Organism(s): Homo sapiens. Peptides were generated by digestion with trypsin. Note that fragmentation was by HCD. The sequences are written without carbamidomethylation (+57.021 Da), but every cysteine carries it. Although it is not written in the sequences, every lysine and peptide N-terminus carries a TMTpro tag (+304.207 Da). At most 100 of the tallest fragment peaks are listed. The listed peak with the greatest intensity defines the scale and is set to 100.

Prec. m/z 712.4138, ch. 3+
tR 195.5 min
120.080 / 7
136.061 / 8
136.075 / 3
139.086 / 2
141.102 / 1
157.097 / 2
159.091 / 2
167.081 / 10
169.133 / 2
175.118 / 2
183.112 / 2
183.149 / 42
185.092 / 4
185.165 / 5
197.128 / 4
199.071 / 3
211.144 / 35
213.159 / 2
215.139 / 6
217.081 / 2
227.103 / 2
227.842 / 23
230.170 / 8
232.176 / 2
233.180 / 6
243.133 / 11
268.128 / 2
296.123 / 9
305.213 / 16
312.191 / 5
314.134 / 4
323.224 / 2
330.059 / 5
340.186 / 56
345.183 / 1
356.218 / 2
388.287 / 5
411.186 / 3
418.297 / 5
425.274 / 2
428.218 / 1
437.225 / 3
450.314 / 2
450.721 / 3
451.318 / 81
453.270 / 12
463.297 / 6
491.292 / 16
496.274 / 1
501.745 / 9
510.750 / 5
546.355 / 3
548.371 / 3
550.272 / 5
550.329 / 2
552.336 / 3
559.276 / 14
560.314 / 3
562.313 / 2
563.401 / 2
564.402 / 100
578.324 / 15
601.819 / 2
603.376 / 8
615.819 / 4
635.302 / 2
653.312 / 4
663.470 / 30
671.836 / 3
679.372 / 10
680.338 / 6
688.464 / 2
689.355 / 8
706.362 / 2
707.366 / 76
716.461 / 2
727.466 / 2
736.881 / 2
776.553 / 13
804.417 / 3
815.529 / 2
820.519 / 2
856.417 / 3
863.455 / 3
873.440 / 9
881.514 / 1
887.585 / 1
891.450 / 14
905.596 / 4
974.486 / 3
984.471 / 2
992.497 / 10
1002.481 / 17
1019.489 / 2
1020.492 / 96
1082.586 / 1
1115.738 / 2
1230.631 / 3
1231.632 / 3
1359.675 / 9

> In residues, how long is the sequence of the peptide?
Its length is 13 residues.

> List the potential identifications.
WSEPSEPLELVIK [0.99]

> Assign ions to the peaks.
ion	m/z
y2	564.40
b6	1020.49
y1	451.32
b3	707.37
EPL internal	340.19
PL-CO internal	183.15
PL internal	211.14
y3	663.47
b6-H2O	1002.48
b1	491.29
cleaved tag	305.21
b2	578.32
b5	891.45
y4	776.55
PLEL internal	453.27
LE internal	243.13
a3	679.37
a6	992.50
PS-H2O internal	167.08
b5-H2O	873.44
SEP-H2O internal	296.12
b9	1359.68
b3-H2O	689.36
LE-CO internal	215.14
a1	463.30
LV-CO internal	185.17
SEP internal	314.13
y5	905.60
PS internal	185.09
PSEPLE internal	653.31
b4	804.42
a5	863.46
b2-H2O	560.31
b8 M+1	1231.63
SE-H2O internal	199.07
b8	1230.63
PSEP internal	411.19
PLELV internal	552.34
LV internal	213.16
PS-CO internal	157.10
y7	1115.74
a2	550.33
LEL internal	356.22
imm. W	159.09
SE internal	217.08
EP internal	227.10
y5-H2O	887.59

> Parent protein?
Immunoglobulin superfamily member 1 (IGSF1, Q8N6C5), residues 761 to 773.

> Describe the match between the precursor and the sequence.
Computed m/z 712.4130, giving +1.2 ppm error.

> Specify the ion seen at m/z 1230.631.
m/z: 1230.631 | Ion: b8 | Description: the first 8 residues (WSEPSEPL), charge 1+

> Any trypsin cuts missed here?
Missed cleavages: none.